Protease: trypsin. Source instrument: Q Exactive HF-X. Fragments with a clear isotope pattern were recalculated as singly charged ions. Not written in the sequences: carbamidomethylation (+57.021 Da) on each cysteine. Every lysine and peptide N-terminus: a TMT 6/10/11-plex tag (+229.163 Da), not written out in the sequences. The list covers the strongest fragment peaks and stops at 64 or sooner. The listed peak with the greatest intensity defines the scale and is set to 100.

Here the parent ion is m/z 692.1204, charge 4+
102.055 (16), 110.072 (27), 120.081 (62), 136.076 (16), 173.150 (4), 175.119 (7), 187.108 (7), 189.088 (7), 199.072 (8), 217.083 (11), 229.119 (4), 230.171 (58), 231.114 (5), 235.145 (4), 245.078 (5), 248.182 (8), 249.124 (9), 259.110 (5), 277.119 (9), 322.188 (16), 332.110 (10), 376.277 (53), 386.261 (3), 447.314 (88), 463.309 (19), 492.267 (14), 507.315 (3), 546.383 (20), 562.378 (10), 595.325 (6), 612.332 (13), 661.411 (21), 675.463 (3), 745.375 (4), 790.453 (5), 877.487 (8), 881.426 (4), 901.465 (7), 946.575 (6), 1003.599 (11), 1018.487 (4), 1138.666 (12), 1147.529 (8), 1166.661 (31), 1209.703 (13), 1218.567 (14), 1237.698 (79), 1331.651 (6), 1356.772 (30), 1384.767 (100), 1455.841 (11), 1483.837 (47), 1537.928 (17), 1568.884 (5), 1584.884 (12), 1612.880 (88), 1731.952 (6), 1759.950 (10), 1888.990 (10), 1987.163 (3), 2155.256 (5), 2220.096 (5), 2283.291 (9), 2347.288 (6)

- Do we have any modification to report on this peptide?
  No modifications to list.

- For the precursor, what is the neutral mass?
  It is 2764.452 Da, since (m/z − 1.00728) × 4 gives that value.

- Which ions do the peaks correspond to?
  b9	1384.767
b11	1612.880
y2	447.314
b8	1237.698
Imm-F	120.081
whole tag	230.171
y1	376.277
b10	1483.837
b7	1166.661
a9	1356.772
y4	661.411
y3	546.383
Imm-E	102.055
Imm-Y	136.076
a8	1209.703
a11	1584.884
a7	1138.666
b6	1003.599
a10	1455.841
internal ES	217.083
b12	1759.950
internal SED	332.110
b13	1888.990
internal EF	277.119
internal EF-CO	249.124
y6	877.487
internal ES-H2O	199.072
internal ES-CO	189.088
b5	946.575
a12	1731.952
y5	790.453
internal ED	245.078
b16	2220.096
internal EF-H2O	259.110
internal VE	229.119

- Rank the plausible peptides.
  TGNSKGYAFVEFESEDVAK
Confidence: very strong

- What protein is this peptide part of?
  MKI67 FHA domain-interacting nucleolar phosphoprotein (NIFK, Q9BYG3), residues 82 to 100.

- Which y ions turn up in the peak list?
  y1, y2, y3, y4, y5 and y6.